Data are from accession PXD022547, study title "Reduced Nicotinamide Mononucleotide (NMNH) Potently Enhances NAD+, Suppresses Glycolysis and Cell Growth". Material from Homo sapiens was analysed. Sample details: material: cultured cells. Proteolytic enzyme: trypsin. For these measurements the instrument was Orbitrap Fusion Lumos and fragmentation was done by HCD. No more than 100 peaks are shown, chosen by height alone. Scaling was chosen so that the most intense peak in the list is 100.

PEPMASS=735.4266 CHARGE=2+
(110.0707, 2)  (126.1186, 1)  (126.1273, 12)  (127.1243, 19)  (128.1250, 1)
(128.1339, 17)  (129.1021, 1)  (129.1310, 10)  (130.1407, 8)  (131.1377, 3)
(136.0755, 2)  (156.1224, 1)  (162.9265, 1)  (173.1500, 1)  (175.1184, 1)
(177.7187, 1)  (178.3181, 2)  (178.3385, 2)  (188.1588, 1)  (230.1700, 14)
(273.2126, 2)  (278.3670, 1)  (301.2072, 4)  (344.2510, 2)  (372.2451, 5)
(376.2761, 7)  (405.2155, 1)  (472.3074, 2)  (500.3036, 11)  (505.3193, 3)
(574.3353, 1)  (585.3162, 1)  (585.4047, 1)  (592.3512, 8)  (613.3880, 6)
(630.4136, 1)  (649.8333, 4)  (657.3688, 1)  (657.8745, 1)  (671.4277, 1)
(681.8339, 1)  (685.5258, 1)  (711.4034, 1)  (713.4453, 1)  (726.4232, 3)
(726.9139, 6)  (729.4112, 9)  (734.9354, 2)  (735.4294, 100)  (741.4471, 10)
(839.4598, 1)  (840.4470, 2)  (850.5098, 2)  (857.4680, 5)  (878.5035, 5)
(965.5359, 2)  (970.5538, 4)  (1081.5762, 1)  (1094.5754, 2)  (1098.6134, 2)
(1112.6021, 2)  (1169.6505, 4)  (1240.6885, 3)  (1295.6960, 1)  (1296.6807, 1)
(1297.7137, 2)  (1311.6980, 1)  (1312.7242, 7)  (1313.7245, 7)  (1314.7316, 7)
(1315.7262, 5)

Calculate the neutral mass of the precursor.
First m/z − 1.00728, then × 2: 1468.839 Da.

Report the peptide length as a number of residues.
9 residues long.

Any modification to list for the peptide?
Yes, namely a TMT 6/10/11-plex tag on the N-terminus and a TMT 6/10/11-plex tag on K9.

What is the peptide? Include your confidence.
{"[TMT6plex]-AAQLQHSEK[TMT6plex]": "secure, 99%"}

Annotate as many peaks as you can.
* 110.0707 = imm H
* 126.1186 = reporter ion
* 126.1273 = reporter ion
* 127.1243 = reporter ion
* 128.1250 = reporter ion
* 128.1339 = reporter ion
* 129.1310 = reporter ion
* 130.1407 = reporter ion
* 131.1377 = reporter ion
* 230.1700 = intact tag
* 273.2126 = a1+
* 301.2072 = b1+
* 344.2510 = a2+
* 372.2451 = b2+
* 376.2761 = y1+
* 472.3074 = a3+
* 500.3036 = b3+
* 505.3193 = y2+
* 574.3353 = y3-H2O+
* 592.3512 = y3+
* 613.3880 = b4+
* 711.4034 = y4-H2O+
* 726.4232 = precursor-H2O++
* 726.9139 = precursor-NH3++
* 729.4112 = y4+
* 735.4294 = precursor++
* 741.4471 = b5+
* 839.4598 = y5-H2O+
* 840.4470 = y5-NH3+
* 850.5098 = a6+
* 857.4680 = y5+
* 878.5035 = b6+
* 965.5359 = b7+
* 970.5538 = y6+
* 1081.5762 = y7-NH3+
* 1094.5754 = b8+
* 1098.6134 = y7+
* 1169.6505 = y8+

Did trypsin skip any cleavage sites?
No site was missed.

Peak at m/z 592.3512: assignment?
The ion observed at m/z 592.3512 is y3+. It represents the last 3 residues (SEK), charge 1+.

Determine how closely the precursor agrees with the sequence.
Theoretical m/z 735.4275; mass error -1.2 ppm.

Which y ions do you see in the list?
y1, y2, y3, y4, y5, y6, y7 and y8.